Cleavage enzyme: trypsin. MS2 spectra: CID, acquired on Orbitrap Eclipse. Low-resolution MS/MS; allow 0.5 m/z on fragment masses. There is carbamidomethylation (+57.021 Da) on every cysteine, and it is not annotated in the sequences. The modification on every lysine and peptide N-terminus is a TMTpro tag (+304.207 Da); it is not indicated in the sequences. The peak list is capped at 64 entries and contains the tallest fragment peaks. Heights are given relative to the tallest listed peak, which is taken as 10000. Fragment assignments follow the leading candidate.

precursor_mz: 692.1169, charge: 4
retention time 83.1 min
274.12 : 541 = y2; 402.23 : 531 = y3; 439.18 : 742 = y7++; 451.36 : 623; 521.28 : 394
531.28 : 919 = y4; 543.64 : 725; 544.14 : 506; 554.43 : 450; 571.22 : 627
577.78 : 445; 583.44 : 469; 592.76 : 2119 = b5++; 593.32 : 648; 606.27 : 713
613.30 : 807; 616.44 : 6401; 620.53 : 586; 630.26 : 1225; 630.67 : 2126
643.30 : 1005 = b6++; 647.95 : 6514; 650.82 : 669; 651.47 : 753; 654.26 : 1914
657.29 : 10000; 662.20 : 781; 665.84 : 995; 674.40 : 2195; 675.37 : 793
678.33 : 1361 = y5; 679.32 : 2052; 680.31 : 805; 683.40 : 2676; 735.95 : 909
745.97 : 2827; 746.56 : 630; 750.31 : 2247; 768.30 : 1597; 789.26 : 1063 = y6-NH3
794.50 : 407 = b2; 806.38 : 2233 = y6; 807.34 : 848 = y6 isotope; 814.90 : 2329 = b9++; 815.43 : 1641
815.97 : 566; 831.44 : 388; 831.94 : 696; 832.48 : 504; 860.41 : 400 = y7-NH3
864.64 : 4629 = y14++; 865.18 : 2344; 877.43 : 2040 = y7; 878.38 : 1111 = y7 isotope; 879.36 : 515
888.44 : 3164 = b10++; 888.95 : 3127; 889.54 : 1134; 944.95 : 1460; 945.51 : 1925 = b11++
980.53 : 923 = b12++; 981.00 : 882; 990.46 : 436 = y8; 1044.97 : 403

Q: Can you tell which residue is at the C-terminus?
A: Residue: arginine (R).

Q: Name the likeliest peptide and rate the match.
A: KGQDFTLDDFLAQM[Oxidation]EQVR - 99%